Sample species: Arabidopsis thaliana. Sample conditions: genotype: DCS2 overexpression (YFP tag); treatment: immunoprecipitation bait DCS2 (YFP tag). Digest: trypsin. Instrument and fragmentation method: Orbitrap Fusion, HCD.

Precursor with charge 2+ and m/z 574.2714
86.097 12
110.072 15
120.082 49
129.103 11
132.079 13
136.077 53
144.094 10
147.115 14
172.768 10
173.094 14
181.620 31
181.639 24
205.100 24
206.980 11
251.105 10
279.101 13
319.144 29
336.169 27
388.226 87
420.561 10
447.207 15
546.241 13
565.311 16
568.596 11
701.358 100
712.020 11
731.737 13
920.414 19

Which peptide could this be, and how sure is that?
1) FGNQPTDPSGK, 99%

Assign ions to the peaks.
m/z 147.115: y_1+
m/z 388.226: y_4+
m/z 701.358: y_7+
m/z 205.100: b_2+
m/z 319.144: b_3+
m/z 447.207: b_4+
m/z 129.103: y_1-H2O+
m/z 120.082: immonium F